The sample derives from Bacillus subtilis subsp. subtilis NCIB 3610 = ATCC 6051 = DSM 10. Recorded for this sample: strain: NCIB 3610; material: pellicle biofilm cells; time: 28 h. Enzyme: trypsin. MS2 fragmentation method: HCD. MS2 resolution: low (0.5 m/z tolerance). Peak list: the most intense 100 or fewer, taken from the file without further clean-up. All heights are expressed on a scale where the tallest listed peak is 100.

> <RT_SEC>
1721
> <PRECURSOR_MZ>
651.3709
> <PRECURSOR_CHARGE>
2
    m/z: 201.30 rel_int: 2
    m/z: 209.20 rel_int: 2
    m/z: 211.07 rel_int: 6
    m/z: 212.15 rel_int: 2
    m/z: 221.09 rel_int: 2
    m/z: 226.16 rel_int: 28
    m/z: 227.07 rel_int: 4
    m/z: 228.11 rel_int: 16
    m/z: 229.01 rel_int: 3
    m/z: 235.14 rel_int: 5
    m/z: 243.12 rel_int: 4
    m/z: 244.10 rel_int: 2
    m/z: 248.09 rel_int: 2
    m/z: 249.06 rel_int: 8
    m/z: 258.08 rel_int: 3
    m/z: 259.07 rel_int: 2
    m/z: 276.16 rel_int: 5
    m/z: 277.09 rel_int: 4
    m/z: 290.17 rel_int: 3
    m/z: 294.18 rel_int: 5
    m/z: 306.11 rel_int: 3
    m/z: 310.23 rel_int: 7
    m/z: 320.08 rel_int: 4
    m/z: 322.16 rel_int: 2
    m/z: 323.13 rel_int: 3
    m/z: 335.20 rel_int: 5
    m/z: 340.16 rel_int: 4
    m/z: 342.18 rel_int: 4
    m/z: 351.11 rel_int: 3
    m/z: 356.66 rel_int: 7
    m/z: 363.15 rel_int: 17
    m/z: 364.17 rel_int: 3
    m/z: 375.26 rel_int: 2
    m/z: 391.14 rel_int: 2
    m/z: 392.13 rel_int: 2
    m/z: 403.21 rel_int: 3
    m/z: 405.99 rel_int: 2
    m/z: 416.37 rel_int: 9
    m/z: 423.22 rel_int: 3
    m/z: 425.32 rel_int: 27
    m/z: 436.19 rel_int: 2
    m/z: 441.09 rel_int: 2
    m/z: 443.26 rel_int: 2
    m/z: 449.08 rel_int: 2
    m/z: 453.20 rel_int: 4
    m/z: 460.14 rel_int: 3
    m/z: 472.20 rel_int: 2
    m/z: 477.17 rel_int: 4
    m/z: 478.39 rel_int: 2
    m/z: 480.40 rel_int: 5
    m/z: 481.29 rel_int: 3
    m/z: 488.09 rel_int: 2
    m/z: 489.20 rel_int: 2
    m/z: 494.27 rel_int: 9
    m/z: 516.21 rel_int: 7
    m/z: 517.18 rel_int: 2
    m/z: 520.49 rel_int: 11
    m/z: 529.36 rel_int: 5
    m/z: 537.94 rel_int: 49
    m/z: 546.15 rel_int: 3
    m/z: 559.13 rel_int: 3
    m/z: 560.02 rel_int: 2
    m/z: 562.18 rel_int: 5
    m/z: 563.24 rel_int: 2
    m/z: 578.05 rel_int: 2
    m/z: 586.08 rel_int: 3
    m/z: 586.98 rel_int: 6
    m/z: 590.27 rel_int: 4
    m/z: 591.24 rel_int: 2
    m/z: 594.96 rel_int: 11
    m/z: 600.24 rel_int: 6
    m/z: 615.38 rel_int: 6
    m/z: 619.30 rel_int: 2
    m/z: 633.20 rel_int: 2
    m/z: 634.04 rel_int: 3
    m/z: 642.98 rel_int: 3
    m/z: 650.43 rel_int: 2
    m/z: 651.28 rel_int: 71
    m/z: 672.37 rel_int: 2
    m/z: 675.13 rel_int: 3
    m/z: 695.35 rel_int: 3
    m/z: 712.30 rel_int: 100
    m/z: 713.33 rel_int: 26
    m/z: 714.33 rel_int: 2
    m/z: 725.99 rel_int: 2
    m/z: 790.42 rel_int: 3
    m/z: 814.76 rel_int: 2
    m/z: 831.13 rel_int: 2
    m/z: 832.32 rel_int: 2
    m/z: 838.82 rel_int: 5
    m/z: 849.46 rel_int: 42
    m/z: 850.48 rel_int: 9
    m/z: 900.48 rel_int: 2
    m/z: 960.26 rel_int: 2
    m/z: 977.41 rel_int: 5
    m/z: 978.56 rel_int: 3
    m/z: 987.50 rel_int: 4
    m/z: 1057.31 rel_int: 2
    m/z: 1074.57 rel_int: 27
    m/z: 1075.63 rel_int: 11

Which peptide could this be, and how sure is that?
INPQHPVLIDR [0.99]

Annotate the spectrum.
211.07 (b2-NH3), 228.11 (b2), 290.17 (y2), 403.21 (y3), 416.37 (y7-H2O++), 425.32 (y7++ or a4), 436.19 (b4-NH3), 453.20 (b4), 516.21 (y4), 517.18 (y4 iso1), 537.94 (y9++), 590.27 (b5), 594.96 (y10++), 615.38 (y5), 695.35 (y6-NH3), 712.30 (y6), 713.33 (y6 iso1), 849.46 (y7), 850.48 (y7 iso1), 1074.57 (y9), 1075.63 (y9 iso1)

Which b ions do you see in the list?
b2, b4 and b5.

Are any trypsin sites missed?
Count: 0.